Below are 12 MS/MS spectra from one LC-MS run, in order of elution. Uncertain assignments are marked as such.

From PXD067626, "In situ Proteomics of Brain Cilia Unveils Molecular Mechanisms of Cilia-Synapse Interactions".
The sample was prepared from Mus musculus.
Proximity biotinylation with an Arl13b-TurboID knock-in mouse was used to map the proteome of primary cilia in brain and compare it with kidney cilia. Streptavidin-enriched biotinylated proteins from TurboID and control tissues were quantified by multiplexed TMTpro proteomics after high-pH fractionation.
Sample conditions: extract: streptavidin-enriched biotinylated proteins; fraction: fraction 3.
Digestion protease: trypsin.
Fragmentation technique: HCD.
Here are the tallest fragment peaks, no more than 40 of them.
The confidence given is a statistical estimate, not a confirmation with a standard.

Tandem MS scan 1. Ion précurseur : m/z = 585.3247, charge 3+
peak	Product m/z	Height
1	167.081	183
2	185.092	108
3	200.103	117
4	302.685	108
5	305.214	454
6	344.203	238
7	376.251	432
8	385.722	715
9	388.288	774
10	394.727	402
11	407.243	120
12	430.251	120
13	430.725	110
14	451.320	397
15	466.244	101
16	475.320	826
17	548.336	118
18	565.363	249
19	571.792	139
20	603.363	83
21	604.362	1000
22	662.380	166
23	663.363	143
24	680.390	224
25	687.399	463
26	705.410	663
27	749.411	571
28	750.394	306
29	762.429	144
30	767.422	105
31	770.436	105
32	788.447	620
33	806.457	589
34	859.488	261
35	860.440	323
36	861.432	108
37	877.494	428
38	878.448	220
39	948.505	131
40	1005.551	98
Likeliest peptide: [+304.2071]-AVETTAQS[-18.0106]DNK[+304.2071]
Estimated confidence: 0.85
Matched intensity: 68%; Backbone bonds with an ion: 10 of 10; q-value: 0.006; Observed mass: 1752.952 Da
Peak labels:
- int. AQ, 200.103
- cleaved tag, 305.214
- b1+, 376.251
- y5-NH3++, 430.725
- y1+, 451.320
- y6-NH3++, 466.244
- b2+, 475.320
- y2-NH3+, 548.336
- y2+, 565.363
- b3+, 604.362
- y3-H2O+, 662.380
- y3-NH3+, 663.363
- y3+, 680.390
- b4-H2O+, 687.399
- b4+, 705.410
- y4+, 749.411
- b5-H2O+, 788.447
- b5+, 806.457
- b6-H2O+, 859.488
- y5-NH3+, 860.440
- b6+, 877.494
- y6+, 948.505
- b7+, 1005.551

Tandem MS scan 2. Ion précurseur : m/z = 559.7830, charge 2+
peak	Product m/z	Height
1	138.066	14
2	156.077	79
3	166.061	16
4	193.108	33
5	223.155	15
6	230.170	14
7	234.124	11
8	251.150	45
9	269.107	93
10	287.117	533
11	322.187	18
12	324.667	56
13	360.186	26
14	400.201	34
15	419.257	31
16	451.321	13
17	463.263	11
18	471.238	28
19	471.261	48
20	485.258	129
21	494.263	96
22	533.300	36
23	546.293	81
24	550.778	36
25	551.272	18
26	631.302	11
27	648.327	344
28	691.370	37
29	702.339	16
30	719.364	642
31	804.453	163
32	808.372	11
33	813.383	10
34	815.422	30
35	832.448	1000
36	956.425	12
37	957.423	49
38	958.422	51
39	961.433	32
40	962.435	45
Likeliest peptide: [+304.2071]-NNDALHM
Estimated confidence: 0.99
Matched intensity: 82%; Backbone bonds with an ion: 6 of 6; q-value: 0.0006; Observed mass: 1117.551 Da
Peak labels:
- int. LH-CO, 223.155
- int. LH, 251.150
- y2-H2O+, 269.107
- y2+, 287.117
- int. ALH, 322.187
- y3+, 400.201
- b1+, 419.257
- y4+, 471.238
- b6++, 485.258
- b2+, 533.300
- p-H2O++, 550.778
- p-NH3++, 551.272
- b3-NH3+, 631.302
- b3+, 648.327
- a4+, 691.370
- b4-NH3+, 702.339
- b4+, 719.364
- a5+, 804.453
- b5-NH3+, 815.422
- b5+, 832.448

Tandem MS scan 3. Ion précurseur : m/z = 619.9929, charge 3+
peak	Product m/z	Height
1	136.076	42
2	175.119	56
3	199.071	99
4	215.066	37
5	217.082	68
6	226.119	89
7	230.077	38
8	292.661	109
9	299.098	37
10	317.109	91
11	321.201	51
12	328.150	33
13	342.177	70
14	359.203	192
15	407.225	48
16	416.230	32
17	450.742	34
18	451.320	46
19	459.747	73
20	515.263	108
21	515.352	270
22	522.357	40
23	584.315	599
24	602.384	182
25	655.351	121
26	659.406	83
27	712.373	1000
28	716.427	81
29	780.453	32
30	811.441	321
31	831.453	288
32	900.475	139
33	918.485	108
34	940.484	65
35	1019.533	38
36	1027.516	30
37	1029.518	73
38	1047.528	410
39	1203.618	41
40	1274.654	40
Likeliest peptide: [+304.2071]-PLSGGDSEVGAPQPSR
Estimated confidence: 0.99
Matched intensity: 88%; Backbone bonds with an ion: 12 of 15; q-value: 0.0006; Observed mass: 1856.957 Da
Peak labels:
- y1+, 175.119
- int. SE-H2O, 199.071
- int. SE, 217.082
- int. PQ, 226.119
- int. GGD, 230.077
- y5++, 292.661
- int. SGGD, 317.109
- y3-NH3+, 342.177
- y3+, 359.203
- b2+, 515.352
- y5+, 584.315
- b3+, 602.384
- y6+, 655.351
- b4+, 659.406
- y7+, 712.373
- b5+, 716.427
- y8+, 811.441
- b6+, 831.453
- b7-H2O+, 900.475
- b7+, 918.485
- y9+, 940.484
- a8+, 1019.533
- y10+, 1027.516
- b8-H2O+, 1029.518
- b8+, 1047.528
- b10+, 1203.618
- b11+, 1274.654

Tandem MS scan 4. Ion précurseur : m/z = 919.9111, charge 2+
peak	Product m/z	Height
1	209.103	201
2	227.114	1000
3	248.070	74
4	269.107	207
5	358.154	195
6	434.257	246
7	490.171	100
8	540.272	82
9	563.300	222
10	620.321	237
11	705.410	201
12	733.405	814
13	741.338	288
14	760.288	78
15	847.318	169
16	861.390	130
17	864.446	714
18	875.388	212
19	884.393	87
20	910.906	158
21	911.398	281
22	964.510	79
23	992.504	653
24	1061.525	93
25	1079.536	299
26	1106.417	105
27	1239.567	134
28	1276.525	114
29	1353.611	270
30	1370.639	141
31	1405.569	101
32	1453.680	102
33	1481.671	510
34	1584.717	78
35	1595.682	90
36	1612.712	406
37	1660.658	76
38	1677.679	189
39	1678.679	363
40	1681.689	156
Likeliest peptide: [+304.2071]-EEGLMQSC[+57.0215]NQMHA
Estimated confidence: 0.99
Matched intensity: 84%; Backbone bonds with an ion: 12 of 12; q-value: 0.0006; Observed mass: 1837.808 Da
Peak labels:
- y2-H2O+, 209.103
- y2+, 227.114
- int. SC[+57.0215], 248.070
- int. MH, 269.107
- y3+, 358.154
- b1+, 434.257
- int. QSC[+57.0215]N, 490.171
- b2+, 563.300
- b3+, 620.321
- a4+, 705.410
- b4+, 733.405
- y6+, 760.288
- y7+, 847.318
- b5+, 864.446
- b12++, 875.388
- p-H2O++, 910.906
- p-NH3++, 911.398
- a6+, 964.510
- b6+, 992.504
- b7-H2O+, 1061.525
- b7+, 1079.536
- y9+, 1106.417
- b8+, 1239.567
- y11+, 1276.525
- b9+, 1353.611
- y12+, 1405.569
- a10+, 1453.680
- b10+, 1481.671
- a11+, 1584.717
- b11-NH3+, 1595.682
- b11+, 1612.712

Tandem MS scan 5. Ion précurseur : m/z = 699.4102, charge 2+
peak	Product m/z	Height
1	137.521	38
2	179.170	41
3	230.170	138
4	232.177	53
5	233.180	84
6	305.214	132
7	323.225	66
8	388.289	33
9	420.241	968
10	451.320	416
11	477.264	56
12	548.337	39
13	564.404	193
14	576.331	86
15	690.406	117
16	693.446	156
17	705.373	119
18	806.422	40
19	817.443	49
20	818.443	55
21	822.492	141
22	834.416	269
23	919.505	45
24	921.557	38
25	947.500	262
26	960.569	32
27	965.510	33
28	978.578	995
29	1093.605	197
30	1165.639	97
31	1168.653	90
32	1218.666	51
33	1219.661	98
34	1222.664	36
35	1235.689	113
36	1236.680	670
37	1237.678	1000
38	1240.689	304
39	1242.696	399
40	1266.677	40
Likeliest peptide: [+304.2071]-DGVEEIK[+304.2071]
Estimated confidence: 0.99
Matched intensity: 53%; Backbone bonds with an ion: 6 of 6; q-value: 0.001; Observed mass: 1396.806 Da
Peak labels:
- cleaved tag, 305.214
- b1+, 420.241
- y1+, 451.320
- b2+, 477.264
- a3+, 548.337
- y2+, 564.404
- b3+, 576.331
- p-H2O++, 690.406
- y3+, 693.446
- b4+, 705.373
- a5+, 806.422
- y4+, 822.492
- b5+, 834.416
- a6+, 919.505
- y5+, 921.557
- b6+, 947.500
- y6-H2O+, 960.569
- y6+, 978.578

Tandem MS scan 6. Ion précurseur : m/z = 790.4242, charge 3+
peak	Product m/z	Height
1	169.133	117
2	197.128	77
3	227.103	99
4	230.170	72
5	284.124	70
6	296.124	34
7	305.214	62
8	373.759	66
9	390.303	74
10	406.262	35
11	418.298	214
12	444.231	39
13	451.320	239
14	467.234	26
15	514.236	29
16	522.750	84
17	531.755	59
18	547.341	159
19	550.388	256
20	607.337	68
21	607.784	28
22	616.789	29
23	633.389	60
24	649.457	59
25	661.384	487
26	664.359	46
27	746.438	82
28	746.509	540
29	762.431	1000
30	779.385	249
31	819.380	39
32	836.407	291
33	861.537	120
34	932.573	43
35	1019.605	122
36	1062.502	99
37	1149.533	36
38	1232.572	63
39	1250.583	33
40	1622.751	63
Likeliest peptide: [+304.2071]-TSNGDGPESTVSADPVVK[+304.2071] at M+1
Estimated confidence: 0.99
Matched intensity: 54%; Backbone bonds with an ion: 15 of 17; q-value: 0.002; Observed mass: 2368.251 Da (M+1 peak)
Peak labels:
- int. PV-CO, 169.133
- int. PV, 197.128
- int. PE, 227.103
- int. GPE, 284.124
- cleaved tag, 305.214
- y4++, 373.759
- b1+, 406.262
- y1+, 451.320
- y2+, 550.388
- b3+, 607.337
- y3+, 649.457
- b4+, 664.359
- y4+, 746.509
- b5+, 779.385
- b6-NH3+, 819.380
- b6+, 836.407
- y5+, 861.537
- y6+, 932.573
- y7+, 1019.605
- b8+, 1062.502
- b9+, 1149.533
- b10-H2O+, 1232.572
- b10+, 1250.583
- b14+, 1622.751

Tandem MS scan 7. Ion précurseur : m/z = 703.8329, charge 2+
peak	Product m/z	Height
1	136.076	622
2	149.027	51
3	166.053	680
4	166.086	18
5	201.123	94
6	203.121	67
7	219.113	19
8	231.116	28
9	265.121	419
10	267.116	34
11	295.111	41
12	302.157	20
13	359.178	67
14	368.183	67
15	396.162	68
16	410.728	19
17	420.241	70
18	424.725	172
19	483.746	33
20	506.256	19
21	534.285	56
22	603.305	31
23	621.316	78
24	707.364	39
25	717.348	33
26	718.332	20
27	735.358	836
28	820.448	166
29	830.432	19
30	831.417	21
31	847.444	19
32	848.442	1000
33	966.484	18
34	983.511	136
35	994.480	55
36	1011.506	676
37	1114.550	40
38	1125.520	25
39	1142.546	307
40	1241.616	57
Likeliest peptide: [+304.2071]-DNSNLYMVM[+15.9949]
Estimated confidence: 0.99
Matched intensity: 92%; Backbone bonds with an ion: 8 of 8; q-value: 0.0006; Observed mass: 1405.651 Da
Peak labels:
- imm. Y, 136.076
- y1+, 166.053
- y2-CH4SO+, 201.123
- int. MV-CO, 203.121
- int. MV, 231.116
- y2+, 265.121
- int. YM-CO, 267.116
- int. YM, 295.111
- y3+, 396.162
- b1+, 420.241
- b2+, 534.285
- b3-H2O+, 603.305
- b3+, 621.316
- a4+, 707.364
- b4-H2O+, 717.348
- b4-NH3+, 718.332
- b4+, 735.358
- a5+, 820.448
- b5-H2O+, 830.432
- b5-NH3+, 831.417
- b5+, 848.442
- a6+, 983.511
- b6-NH3+, 994.480
- b6+, 1011.506
- a7+, 1114.550
- b7-NH3+, 1125.520
- b7+, 1142.546
- b8+, 1241.616

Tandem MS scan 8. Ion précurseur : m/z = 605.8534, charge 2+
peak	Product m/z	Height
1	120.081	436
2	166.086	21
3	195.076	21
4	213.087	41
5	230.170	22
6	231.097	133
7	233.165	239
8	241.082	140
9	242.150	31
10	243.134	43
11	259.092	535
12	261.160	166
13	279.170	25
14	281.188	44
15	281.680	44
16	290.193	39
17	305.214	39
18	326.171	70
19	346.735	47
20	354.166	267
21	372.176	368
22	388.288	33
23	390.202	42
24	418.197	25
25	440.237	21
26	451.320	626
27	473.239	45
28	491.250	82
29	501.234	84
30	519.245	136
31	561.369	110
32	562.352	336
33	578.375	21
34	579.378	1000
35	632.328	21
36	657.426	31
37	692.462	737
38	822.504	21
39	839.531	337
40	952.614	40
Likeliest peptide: EELFIQK[+304.2071]
Estimated confidence: 0.99
Matched intensity: 92%; Backbone bonds with an ion: 5 of 6; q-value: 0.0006; Observed mass: 1209.692 Da
Peak labels:
- imm. F, 120.081
- a2+, 231.097
- int. LF-CO, 233.165
- b2-H2O+, 241.082
- int. IQ, 242.150
- int. EL, 243.134
- b2+, 259.092
- int. LF, 261.160
- cleaved tag, 305.214
- b3-H2O+, 354.166
- b3+, 372.176
- int. ELF, 390.202
- y1+, 451.320
- a4+, 491.250
- b4-H2O+, 501.234
- b4+, 519.245
- y2-H2O+, 561.369
- y2-NH3+, 562.352
- y2+, 579.378
- b5+, 632.328
- y3+, 692.462
- y4-NH3+, 822.504
- y4+, 839.531
- y5+, 952.614

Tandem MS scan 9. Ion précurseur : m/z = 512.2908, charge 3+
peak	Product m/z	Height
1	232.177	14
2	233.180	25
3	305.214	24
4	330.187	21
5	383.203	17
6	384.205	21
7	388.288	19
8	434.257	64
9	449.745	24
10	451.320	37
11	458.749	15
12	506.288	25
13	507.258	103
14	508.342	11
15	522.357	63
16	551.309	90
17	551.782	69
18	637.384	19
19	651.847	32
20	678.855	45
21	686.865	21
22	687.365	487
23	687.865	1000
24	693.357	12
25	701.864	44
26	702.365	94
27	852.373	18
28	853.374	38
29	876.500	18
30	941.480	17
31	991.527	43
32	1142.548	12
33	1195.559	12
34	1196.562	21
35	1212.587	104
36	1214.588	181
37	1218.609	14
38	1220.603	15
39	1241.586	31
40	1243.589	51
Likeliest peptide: [+304.2071]-EISIEDAK[+304.2071] plus a sodium ion in place of a proton (+21.982 Da), site not determined
Estimated confidence: 0.40
Observed mass: 1533.851 Da
Peak labels:
- cleaved tag, 305.214
- y3++, 330.187
- b1+, 434.257
- y1+, 451.320
- p-H2O+++, 506.288
- y2+, 522.357
- y7++, 551.309
- b5+, 876.500

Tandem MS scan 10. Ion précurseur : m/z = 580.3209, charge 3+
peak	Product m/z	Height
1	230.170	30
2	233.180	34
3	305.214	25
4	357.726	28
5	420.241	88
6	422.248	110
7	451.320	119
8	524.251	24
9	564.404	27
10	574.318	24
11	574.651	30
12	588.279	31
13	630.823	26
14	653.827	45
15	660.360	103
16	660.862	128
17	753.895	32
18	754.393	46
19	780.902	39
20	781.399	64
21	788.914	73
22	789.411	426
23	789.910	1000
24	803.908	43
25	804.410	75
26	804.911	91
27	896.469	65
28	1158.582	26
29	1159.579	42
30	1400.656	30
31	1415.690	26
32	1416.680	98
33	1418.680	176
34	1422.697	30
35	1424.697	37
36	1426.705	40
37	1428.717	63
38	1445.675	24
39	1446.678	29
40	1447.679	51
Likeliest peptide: [+304.2071]-DTVFEEQIK[+304.2071], carrying a sodium ion in place of a proton (+21.982 Da) at an undetermined site
Estimated confidence: 0.90
Observed mass: 1737.941 Da
Peak labels:
- cleaved tag, 305.214
- b1+, 420.241
- y4++, 422.248
- y1+, 451.320
- y2+, 564.404
- p-H2O+++, 574.318
- p-NH3+++, 574.651
- y8++, 660.360
- y8++ isotope, 660.862
- b5+, 896.469

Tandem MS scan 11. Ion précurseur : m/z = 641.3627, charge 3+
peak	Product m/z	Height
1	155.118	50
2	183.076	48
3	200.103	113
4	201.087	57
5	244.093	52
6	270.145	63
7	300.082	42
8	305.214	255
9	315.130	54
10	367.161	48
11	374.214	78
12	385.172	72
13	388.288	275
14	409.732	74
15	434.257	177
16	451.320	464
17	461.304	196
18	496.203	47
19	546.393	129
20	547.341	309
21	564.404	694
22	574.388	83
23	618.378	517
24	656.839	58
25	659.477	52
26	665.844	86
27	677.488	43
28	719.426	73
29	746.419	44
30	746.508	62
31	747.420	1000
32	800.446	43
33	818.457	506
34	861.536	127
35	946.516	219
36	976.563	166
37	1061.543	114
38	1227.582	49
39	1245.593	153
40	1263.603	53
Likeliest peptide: [+304.2071]-ELAEAQDDS[-18.0106]ILK[+304.2071]
Estimated confidence: 0.80
Competing matches: [+304.2071]-ELAEAQDD[-18.0106]SILK[+304.2071], probability 0.05
Positional isomers that this scan does not fully resolve.
Observed mass: 1921.066 Da
Peak labels, assuming the first:
- int. AE-H2O, 183.076
- int. AQ, 200.103
- int. AE, 201.087
- int. QD, 244.093
- int. DDS[-18.0106], 300.082
- cleaved tag, 305.214
- int. AQD, 315.130
- b1+, 434.257
- y1+, 451.320
- y2-H2O+, 546.393
- b2+, 547.341
- y2+, 564.404
- b3+, 618.378
- y3-H2O+, 659.477
- y3+, 677.488
- a4+, 719.426
- y4+, 746.508
- b4+, 747.420
- b5-H2O+, 800.446
- b5+, 818.457
- y5+, 861.536
- b6+, 946.516
- y6+, 976.563
- b7+, 1061.543
- b9-H2O+, 1227.582
- b9+, 1245.593

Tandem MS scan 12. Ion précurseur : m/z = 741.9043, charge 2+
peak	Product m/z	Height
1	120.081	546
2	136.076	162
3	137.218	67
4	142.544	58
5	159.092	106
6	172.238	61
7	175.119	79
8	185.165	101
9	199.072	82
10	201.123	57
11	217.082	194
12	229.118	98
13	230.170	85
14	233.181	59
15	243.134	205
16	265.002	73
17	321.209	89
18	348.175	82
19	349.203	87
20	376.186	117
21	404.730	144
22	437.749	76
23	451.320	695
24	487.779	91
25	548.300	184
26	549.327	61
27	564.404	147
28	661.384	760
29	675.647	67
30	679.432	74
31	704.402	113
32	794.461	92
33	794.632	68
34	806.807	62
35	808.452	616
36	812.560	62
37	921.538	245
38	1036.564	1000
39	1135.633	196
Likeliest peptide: [+304.2071]-NELFLDVLES
Estimated confidence: 0.99
Matched intensity: 60%; Backbone bonds with an ion: 6 of 9; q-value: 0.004; Observed mass: 1481.794 Da
Peak labels:
- imm. F, 120.081
- int. LD-CO, 201.123
- y2-H2O+, 217.082
- int. LD, 229.118
- int. EL, 243.134
- y3+, 348.175
- int. FLD, 376.186
- b2+, 548.300
- b3+, 661.384
- b4+, 808.452
- b5+, 921.538
- b6+, 1036.564
- b7+, 1135.633